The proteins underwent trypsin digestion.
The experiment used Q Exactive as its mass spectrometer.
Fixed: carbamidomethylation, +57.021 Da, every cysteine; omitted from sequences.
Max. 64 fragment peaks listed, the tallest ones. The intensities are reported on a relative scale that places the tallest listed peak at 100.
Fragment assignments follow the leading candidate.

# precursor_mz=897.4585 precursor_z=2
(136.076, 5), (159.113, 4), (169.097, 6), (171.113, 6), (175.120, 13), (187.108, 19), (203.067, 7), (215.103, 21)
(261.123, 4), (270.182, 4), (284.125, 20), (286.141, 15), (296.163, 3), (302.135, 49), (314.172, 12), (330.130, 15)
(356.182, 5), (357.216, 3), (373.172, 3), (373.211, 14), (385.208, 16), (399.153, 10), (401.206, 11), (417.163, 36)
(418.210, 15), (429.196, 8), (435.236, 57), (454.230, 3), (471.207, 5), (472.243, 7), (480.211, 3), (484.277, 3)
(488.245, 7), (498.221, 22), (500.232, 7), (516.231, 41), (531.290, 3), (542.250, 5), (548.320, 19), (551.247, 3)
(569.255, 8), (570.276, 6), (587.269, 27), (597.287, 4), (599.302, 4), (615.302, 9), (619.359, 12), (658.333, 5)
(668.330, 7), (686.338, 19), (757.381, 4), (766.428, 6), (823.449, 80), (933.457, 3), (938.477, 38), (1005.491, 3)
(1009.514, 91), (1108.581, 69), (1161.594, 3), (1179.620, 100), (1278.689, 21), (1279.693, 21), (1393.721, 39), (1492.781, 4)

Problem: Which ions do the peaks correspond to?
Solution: 175.12 y1, 435.24 y3, 548.32 y4, 619.36 y5, 766.43 y6, 823.45 y7, 938.48 y8, 1009.51 y9, 1108.58 y10, 1179.62 y11, 1278.69 y12, 1393.72 y13, 1492.78 y14, 187.11 b2, 302.14 b3, 401.21 b4, 516.23 b5, 615.30 b6, 686.34 b7, 418.21 y3-NH3, 531.29 y4-NH3, 169.10 b2-H2O, 284.13 b3-H2O, 498.22 b5-H2O, 597.29 b6-H2O, 668.33 b7-H2O, 159.11 a2, 373.21 a4, 171.11 internal-VA, 203.07 internal-SD, 215.10 internal-DV, 261.12 internal-PY, 270.18 internal-VAV, 286.14 internal-DVA, 314.17 internal-VDV, 330.13 internal-DVD, 385.21 internal-VDVA, 417.16 internal-SDVD, 429.20 internal-DVDV, 136.08 imm(Y), 1279.69 y12+i

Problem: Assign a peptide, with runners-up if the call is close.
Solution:
* VSDVDVAVADGFALPYR, probability 99%